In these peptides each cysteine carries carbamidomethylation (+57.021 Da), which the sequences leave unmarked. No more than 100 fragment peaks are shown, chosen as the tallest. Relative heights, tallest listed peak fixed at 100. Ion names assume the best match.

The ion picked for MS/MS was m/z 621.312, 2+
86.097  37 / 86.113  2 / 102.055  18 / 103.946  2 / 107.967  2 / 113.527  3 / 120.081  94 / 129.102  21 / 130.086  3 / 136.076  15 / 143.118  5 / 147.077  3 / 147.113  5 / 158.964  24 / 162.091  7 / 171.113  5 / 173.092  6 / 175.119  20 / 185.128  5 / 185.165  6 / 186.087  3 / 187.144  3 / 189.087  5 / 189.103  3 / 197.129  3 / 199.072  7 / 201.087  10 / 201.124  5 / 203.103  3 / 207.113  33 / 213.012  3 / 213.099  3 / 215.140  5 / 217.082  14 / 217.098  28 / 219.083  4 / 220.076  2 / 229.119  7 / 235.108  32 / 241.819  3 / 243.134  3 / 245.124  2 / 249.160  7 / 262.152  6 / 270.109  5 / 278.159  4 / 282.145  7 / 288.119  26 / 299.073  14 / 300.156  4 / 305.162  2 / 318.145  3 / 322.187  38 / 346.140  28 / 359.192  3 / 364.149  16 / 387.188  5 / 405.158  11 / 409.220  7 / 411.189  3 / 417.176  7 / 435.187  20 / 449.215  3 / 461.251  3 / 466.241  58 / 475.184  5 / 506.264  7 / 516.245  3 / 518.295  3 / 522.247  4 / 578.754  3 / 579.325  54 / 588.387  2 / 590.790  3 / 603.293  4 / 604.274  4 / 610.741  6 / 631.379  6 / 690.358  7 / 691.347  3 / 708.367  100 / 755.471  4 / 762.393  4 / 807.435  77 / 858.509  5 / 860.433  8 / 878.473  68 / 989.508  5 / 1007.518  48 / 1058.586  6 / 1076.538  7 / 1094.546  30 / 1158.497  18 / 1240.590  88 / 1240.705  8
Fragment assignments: y1 175.119; y2 262.152; y3 409.220; y4 466.241; y5 579.325; y6 708.367; y7 807.435; y8 878.473; y9 1007.518; y10 1094.546; b2 235.108; b3 364.149; b4 435.187; y2-NH3 245.124; y4-NH3 449.215; y6-H2O 690.358; y6-NH3 691.347; y9-H2O 989.508; y10-H2O 1076.538; b2-H2O 217.098; b3-H2O 346.140; b4-H2O 417.176; b5-H2O 516.245; a2 207.113; AV-CO internal 143.118; AV internal 171.113; EA-CO internal 173.092; SE-CO internal 189.087; SE-H2O internal 199.072; EA internal 201.087; VE-CO internal 201.124; EI-CO internal 215.140; SE internal 217.082; VE internal 229.119; EI internal 243.134; SEA-H2O internal 270.109; EAV-H2O internal 282.145; SEA internal 288.119; EAV internal 300.156; SEAV internal 387.188; immonium L/I 86.097; immonium E 102.055; immonium F 120.081
Best match: FSEAVEIGFSR
Posterior probability: 99%
Alternative assignments: -
Modifications: none
Chemical formula: C56H84N14O18
Cleavages seen: 10 of 10
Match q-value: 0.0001
Protein's organism: Candidatus Nitrosocaldus
Precursor neutral mass: 1240.609 Da
Order not shown by the fragments: none

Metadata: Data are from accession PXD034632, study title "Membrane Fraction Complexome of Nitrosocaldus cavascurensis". The sample was taken from Candidatus Nitrosocaldus cavascurensis. The study investigates the subunit composition of the archaeal ammonia monooxygenase (AMO) complex using blue-native PAGE complexome profiling of membrane protein complexes. This dataset covers the thermophilic ammonia-oxidizing archaeon Nitrosocaldus cavascurensis, grown as a bioreactor batch culture; selected gel bands from one membrane preparation were analysed by mass spectrometry. Sample details: material: cell membrane fraction; medium: freshwater medium with 1 mM ammonium chloride and 1 mM pyruvate; setting: bioreactor batch culture at 68 °C, pH 7.0; extract: n-dodecyl-beta-D-maltoside solubilized membrane proteins, blue-native PAGE gel bands. The enzyme used for digestion was trypsin. Instrument for these spectra: Q Exactive HF. Peaks come from MaxQuant's processed lists, in which most multiply charged fragments are given as 1+.